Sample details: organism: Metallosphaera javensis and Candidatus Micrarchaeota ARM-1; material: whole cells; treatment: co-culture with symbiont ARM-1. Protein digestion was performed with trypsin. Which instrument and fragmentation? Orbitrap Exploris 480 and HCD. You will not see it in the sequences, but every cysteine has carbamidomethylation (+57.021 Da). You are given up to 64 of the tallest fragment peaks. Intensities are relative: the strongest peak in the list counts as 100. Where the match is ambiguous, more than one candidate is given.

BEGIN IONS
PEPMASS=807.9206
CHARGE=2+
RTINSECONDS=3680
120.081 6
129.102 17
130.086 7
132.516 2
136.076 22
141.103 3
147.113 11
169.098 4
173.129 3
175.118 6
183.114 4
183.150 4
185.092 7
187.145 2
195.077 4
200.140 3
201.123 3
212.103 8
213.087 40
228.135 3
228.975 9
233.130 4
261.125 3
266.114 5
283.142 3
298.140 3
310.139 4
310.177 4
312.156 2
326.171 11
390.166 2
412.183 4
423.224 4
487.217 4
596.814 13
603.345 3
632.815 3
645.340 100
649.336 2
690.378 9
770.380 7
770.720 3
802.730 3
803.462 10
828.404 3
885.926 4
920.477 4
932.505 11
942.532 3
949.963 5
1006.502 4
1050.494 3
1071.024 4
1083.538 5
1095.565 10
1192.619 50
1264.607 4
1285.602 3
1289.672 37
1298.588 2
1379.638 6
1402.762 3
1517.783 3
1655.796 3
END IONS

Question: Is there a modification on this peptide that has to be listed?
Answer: No modification to report.

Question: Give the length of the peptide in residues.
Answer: 14 amino acid residues.

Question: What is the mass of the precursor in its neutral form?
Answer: That works out to 1613.827 Da: (m/z − 1.00728) × 2.

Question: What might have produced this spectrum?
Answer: PDLPPYEISSDLIR
Confidence in the match: firm, 99%

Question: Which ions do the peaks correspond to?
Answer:
645.340,y11++
1192.619,y10
213.087,b2
1289.672,y11
136.076,imm. Y
596.814,y10++
932.505,y8
326.171,b3
1095.565,y9
803.462,y7
690.378,y6
185.092,a2
175.118,y1
487.217,int. PPYE
233.130,int. PY-CO
195.077,b2-H2O
423.224,b4
183.114,int. IS-H2O
1402.762,y12
603.345,y5
261.125,int. PY
173.129,int. IS-CO
201.123,int. IS
1517.783,y13
390.166,int. PYE